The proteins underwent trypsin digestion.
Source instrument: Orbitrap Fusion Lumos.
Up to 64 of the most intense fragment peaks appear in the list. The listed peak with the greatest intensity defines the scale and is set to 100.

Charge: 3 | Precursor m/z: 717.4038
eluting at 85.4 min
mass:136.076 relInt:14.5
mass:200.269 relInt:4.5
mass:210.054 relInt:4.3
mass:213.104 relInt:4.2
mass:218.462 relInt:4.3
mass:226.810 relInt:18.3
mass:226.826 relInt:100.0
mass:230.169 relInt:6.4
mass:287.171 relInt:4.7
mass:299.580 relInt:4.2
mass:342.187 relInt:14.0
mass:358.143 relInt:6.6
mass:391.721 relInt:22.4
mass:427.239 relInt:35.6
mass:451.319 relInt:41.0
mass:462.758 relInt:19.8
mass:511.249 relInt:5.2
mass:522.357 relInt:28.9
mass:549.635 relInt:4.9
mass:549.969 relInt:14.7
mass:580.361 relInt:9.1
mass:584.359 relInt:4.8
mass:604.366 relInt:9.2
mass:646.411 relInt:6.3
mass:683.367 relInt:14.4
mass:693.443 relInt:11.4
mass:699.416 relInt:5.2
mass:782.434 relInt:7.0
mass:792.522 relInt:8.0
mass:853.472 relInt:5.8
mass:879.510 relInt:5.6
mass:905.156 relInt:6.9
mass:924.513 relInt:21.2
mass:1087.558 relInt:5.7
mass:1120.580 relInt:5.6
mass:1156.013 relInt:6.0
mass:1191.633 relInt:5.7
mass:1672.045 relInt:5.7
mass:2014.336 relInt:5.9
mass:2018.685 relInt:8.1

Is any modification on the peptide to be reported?
Yes. Modification list: a TMTpro tag on the N-terminus and a TMTpro tag on K14.

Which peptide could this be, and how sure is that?
(tmtpro)-SYQVAAYLADEIAK(tmtpro)
Confidence in the match: very strong

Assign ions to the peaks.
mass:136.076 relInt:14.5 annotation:immonium Y
mass:200.269 relInt:4.5 annotation:none
mass:210.054 relInt:4.3 annotation:none
mass:213.104 relInt:4.2 annotation:none
mass:218.462 relInt:4.3 annotation:none
mass:226.810 relInt:18.3 annotation:none
mass:226.826 relInt:100.0 annotation:none
mass:230.169 relInt:6.4 annotation:none
mass:287.171 relInt:4.7 annotation:none
mass:299.580 relInt:4.2 annotation:none
mass:342.187 relInt:14.0 annotation:none
mass:358.143 relInt:6.6 annotation:none
mass:391.721 relInt:22.4 annotation:none
mass:427.239 relInt:35.6 annotation:none
mass:451.319 relInt:41.0 annotation:y1
mass:462.758 relInt:19.8 annotation:none
mass:511.249 relInt:5.2 annotation:none
mass:522.357 relInt:28.9 annotation:y2
mass:549.635 relInt:4.9 annotation:none
mass:549.969 relInt:14.7 annotation:none
mass:580.361 relInt:9.1 annotation:none
mass:584.359 relInt:4.8 annotation:none
mass:604.366 relInt:9.2 annotation:none
mass:646.411 relInt:6.3 annotation:none
mass:683.367 relInt:14.4 annotation:b3
mass:693.443 relInt:11.4 annotation:none
mass:699.416 relInt:5.2 annotation:none
mass:782.434 relInt:7.0 annotation:b4
mass:792.522 relInt:8.0 annotation:none
mass:853.472 relInt:5.8 annotation:b5
mass:879.510 relInt:5.6 annotation:y5
mass:905.156 relInt:6.9 annotation:none
mass:924.513 relInt:21.2 annotation:b6
mass:1087.558 relInt:5.7 annotation:none
mass:1120.580 relInt:5.6 annotation:none
mass:1156.013 relInt:6.0 annotation:none
mass:1191.633 relInt:5.7 annotation:none
mass:1672.045 relInt:5.7 annotation:none
mass:2014.336 relInt:5.9 annotation:none
mass:2018.685 relInt:8.1 annotation:none

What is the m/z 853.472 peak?
m/z 853.472: b5, the first 5 residues (SYQVA), charge 1+.